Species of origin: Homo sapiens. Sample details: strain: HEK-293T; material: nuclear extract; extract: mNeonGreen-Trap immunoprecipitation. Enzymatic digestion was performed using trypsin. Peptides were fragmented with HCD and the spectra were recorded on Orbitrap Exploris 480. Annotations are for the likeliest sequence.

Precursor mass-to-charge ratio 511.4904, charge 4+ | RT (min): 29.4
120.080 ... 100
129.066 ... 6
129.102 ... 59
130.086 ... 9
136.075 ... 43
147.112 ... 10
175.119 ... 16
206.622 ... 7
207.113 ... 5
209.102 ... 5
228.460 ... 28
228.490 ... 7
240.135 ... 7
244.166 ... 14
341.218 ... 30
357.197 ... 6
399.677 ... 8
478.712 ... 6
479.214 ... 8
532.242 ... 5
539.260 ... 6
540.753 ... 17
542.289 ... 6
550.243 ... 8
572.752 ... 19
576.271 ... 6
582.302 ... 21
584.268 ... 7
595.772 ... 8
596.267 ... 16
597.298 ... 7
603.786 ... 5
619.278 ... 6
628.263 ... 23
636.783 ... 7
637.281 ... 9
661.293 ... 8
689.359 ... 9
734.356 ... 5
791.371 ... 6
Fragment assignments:
- 147.112: y1+ +K
- 244.166: y2+ +P
- 341.218: y3+ +P
- 542.289: y5+ +SN
- 689.359: y6+ +F
- 357.197: b3+ +KMP
- 628.263: b10++
- 129.102: y1-H2O+
- 130.086: y1-NH3+
- 120.080: immonium F
Best match: KMPM(+15.99)ENENHQVFSNPPK
How sure: moderate, 65%
Next best: KM(+15.99)PMENENHQVFSNPPK (very weak, 20%)
Too few site-determining ions to place the modification firmly.
Protein match: MORC family CW-type zinc finger protein 4 (MORC4, Q8TE76) | Position in protein: 494-510 | Organism: Homo sapiens | Observed mass: 2041.932 Da